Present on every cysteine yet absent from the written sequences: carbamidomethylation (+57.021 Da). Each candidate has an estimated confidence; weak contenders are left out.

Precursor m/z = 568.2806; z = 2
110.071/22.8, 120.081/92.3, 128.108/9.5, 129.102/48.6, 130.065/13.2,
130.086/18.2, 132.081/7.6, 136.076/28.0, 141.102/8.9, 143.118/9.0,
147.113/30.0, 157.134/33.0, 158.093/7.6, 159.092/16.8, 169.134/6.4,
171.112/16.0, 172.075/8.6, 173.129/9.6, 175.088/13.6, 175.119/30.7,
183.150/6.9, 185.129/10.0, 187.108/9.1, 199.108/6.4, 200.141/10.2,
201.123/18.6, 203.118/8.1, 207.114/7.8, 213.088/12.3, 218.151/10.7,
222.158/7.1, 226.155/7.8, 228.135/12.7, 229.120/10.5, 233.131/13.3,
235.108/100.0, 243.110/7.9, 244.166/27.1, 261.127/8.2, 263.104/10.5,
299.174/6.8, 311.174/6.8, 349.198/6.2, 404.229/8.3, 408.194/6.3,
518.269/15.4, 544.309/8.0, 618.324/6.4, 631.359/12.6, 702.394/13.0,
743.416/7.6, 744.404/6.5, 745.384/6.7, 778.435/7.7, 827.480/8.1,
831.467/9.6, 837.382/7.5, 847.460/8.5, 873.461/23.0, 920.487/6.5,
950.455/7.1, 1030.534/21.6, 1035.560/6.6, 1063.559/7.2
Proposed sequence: DFGNALNWAK, 99%
PTMs: none
Chemical formula: C52H74N14O15
Bonds covered: 7 of 9
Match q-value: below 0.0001
Protein: Sterile alpha motif domain-containing protein 9 (SAMD9, Q5K651)
Position in protein: 1098-1107
Taxon: Homo sapiens
Measured neutral mass: 1134.547 Da
Annotated peaks: 147.113 y1, 218.151 y2, 404.229 y3, 518.269 y4, 631.359 y5, 702.394 y6, 873.461 y8, 263.104 b2, 129.102 y1-H2O, 130.086 y1-NH3, 200.141 y2-H2O, 201.123 y2-NH3, 235.108 a2, 243.110 int(GNA), 299.174 int(NAL), 120.081 imm. F, 159.092 imm. W

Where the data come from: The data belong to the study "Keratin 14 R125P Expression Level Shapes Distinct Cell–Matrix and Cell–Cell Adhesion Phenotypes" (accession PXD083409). Organism of origin: Homo sapiens. Experimental condition: material: integrin adhesion complexes from keratinocytes; time: 72 h culture; extract: DTBP-crosslinked integrin adhesion complex isolation, in-gel trypsin digestion. The protease used was trypsin. For these measurements the instrument was Q Exactive HF.